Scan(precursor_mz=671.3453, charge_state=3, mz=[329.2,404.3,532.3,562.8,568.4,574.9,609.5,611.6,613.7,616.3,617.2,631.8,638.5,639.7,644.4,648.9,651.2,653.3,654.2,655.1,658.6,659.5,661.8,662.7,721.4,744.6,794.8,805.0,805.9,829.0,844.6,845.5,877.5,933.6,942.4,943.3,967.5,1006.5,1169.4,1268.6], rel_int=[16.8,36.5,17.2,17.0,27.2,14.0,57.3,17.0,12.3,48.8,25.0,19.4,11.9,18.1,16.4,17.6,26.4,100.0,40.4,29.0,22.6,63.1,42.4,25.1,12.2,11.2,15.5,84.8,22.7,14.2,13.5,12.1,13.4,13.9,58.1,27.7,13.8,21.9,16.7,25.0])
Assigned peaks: y4 (404.3); y6 (616.3); y10++ (532.3); y12++ (611.6); y14++ (721.4); y16++ (829.0); y19++ (942.4); b12 (1169.4); b13 (1268.6); b16++ (805.0); y19-H2O++ (933.6); y9 or b11 (1006.5); y6 iso1 (617.2)
Ranking:
  KGVASQGYGTGYVKPDTGAR (near certain, 99%)
Molecular formula: C87H138N26O29
Calculated monoisotopic mass: 2011.0123 Da
Observed mass: 2011.014 Da
Order not shown by the fragments: G2-A4, S5-Q6, G7-Y8, G9-T10, G11-Y12, P15-D16, T17-R20

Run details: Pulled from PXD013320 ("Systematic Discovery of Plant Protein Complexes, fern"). Organism(s): Ceratopteris richardii. Experimental condition: run type: fraction series; material: frond extract; extract: native extract, size exclusion chromatography. The enzyme used for digestion was trypsin. Measured on Orbitrap Fusion. Expect fragment mass errors of up to 0.5 m/z.